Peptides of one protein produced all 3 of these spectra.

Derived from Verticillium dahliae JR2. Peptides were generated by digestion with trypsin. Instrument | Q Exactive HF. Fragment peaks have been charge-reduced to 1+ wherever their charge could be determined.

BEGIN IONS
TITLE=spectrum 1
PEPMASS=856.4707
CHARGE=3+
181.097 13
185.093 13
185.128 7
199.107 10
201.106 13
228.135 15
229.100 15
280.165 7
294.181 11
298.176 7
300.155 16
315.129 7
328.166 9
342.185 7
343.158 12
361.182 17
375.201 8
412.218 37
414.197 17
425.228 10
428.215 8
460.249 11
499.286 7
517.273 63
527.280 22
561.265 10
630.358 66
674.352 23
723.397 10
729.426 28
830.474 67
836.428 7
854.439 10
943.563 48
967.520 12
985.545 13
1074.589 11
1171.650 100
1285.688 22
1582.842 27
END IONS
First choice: IADAGVFPTIPSINPMLTVLGVGER [99%]
Peak labels: 181.097 y3(2+); 185.093 int. PS; 185.128 b2; 199.107 int. PT; 201.106 int. PM-CO; 228.135 int. IN; 229.100 int. PM; 280.165 int. IPS-H2O; 298.176 int. IPS; 300.155 b3; 315.129 int. ADAG; 342.185 int. PML; 361.182 y3; 375.201 int. AGVF; 412.218 int. PSIN; 428.215 b5; 460.249 y4; 499.286 a6; 517.273 y5; 527.280 b6; 630.358 y6; 674.352 b7; 729.426 y7; 830.474 y8; 854.439 b9-H2O; 943.563 y9; 967.520 b10-H2O; 985.545 b10; 1074.589 y10; 1171.650 y11; 1285.688 y12; 1582.842 y15

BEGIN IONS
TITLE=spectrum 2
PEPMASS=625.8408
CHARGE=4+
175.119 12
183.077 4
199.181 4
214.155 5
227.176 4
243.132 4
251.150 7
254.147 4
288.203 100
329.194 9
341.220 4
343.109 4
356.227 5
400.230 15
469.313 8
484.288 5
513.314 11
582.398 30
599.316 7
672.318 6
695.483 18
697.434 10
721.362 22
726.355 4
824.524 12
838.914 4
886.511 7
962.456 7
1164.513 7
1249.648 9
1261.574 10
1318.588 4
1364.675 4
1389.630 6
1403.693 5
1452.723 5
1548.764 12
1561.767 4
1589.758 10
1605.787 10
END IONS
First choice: KNILLIEAGPSDFTDDRVLDLR [99%]
Peak labels: 175.119 y1; 199.181 int. IL-CO; 227.176 int. IL; 243.132 int. IE; 288.203 y2; 341.220 int. NIL; 356.227 b3; 469.313 b4; 484.288 int. DRVL; 582.398 b5; 695.483 b6; 726.355 y12(2+); 824.524 b7; 838.914 y15(2+); 886.511 y7; 1249.648 y10; 1364.675 y11; 1548.764 y13; 1605.787 y14

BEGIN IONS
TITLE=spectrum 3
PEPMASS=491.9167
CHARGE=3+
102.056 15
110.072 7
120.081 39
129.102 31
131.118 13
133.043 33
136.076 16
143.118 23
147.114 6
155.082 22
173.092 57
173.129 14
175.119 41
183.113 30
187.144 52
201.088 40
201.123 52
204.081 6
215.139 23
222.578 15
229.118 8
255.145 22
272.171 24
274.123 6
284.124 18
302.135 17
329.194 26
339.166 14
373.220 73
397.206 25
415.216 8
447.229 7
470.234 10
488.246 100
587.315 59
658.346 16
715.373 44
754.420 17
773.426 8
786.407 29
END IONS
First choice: AETILC(cam)AGAVDTPR [99%]
Peak labels: 102.056 E immonium; 133.043 C(cam) immonium; 173.092 a2; 175.119 y1; 187.144 int. TI-CO; 201.088 b2; 215.139 int. TI; 255.145 y2-NH3; 272.171 y2; 274.123 int. LC(cam); 284.124 b3-H2O; 302.135 b3; 373.220 y3; 397.206 b4-H2O; 415.216 b4; 470.234 y4-H2O; 488.246 y4; 587.315 y5; 658.346 y6; 715.373 y7; 786.407 y8

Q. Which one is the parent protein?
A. Glucose-methanol-choline oxidoreductase N-terminal domain-containing protein (BJF96_g7313, A0A2J8FBV7).

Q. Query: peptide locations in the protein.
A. KNILLIEAGPSDFTDDRVLDLR (40-61), AETILCAGAVDTPR (258-271), IADAGVFPTIPSINPMLTVLGVGER (512-536).

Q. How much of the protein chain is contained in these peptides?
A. The covered part amounts to 61 of 557 residues (11%).